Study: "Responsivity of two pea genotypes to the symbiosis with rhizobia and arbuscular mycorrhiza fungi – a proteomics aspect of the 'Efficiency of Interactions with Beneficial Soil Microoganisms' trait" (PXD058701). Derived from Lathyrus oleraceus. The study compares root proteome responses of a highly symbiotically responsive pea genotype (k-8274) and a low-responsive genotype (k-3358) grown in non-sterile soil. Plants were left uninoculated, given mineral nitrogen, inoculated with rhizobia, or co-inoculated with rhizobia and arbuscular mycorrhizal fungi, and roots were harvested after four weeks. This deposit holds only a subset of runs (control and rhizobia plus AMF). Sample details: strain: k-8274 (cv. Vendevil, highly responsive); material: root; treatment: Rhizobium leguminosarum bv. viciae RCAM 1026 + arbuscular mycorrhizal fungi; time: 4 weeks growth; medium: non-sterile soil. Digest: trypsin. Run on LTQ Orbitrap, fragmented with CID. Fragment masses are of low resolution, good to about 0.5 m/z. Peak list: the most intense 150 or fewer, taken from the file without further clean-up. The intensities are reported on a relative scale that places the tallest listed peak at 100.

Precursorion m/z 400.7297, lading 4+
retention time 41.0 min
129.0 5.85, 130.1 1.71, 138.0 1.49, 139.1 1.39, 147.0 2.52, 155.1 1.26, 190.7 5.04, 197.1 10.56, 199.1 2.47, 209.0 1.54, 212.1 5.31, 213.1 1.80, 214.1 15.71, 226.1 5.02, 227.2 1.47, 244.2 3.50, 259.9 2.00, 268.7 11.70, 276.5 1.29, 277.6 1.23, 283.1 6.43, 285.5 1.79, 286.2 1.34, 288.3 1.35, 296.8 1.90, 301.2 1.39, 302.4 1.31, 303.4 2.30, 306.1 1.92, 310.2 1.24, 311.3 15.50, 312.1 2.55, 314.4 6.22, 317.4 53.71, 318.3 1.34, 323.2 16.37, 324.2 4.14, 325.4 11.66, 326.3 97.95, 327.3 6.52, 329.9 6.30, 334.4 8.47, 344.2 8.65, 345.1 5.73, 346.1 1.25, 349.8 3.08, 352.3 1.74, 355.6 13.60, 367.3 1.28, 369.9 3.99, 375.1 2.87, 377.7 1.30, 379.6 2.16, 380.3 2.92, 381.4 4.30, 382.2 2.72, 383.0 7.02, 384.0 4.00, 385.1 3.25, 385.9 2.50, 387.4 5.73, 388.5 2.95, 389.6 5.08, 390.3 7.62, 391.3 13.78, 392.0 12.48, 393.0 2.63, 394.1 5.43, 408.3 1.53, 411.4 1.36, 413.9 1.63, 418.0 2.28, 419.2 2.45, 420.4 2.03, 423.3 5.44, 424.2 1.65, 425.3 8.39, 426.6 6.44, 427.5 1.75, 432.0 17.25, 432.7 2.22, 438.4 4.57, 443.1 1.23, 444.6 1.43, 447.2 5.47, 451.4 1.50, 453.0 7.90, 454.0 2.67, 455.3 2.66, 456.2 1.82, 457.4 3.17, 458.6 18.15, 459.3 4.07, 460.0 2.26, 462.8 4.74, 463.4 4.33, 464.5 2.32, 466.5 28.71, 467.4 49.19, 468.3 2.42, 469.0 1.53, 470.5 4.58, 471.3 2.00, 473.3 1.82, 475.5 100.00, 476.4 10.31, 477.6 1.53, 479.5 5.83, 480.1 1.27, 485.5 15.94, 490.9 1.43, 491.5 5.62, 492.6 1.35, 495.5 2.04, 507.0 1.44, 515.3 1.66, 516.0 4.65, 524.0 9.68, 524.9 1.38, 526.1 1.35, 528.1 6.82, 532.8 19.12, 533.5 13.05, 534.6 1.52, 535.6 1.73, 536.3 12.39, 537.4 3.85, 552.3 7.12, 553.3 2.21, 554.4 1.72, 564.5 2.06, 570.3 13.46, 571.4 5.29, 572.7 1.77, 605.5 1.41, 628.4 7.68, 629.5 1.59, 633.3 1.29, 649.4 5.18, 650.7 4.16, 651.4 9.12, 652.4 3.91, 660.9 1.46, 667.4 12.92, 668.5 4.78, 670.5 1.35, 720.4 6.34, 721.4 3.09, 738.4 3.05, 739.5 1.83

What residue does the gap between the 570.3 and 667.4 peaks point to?
The observed gap, 97.1, agrees with the residue mass of proline (P), 97.1.

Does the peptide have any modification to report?
None to report.

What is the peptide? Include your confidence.
GRPPKDPNAPPKTPK
Probability: 99%

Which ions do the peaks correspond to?
197.1 -> b2-NH3+ | 214.1 -> b2+ | 244.2 -> y2+ | 268.7 -> b5++ | 311.3 -> b3+ or y9-H2O+++ | 317.4 -> y9+++ | 326.3 -> b6++ | 334.4 -> y6++ | 355.6 -> y10+++ | 391.3 -> b4-NH3+ | 432.0 -> b8++ | 467.4 -> b9++ | 475.5 -> y9++ | 485.5 -> b14+++ | 524.0 -> y10-H2O++ | 532.8 -> y10++ | 536.3 -> b5+ | 537.4 -> b5+ iso1 | 570.3 -> y5+ | 571.4 -> y5+ iso1 | 651.4 -> b6+ | 652.4 -> b6+ iso1 | 667.4 -> y6+ | 668.5 -> y6+ iso1 | 738.4 -> y7+ | 739.5 -> y7+ iso1

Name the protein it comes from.
HMG-I/Y (Q43877, Pisum sativum), residues 114 to 128 (other genes whose proteins hold it: 1).

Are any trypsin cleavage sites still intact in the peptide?
After K5 and K12; 2 in total.

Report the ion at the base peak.
That's y9++ at m/z 475.5, in other words the last 9 residues (PNAPPKTPK), charge 2+.

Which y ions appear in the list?
y2, y5, y6, y7, y9 and y10.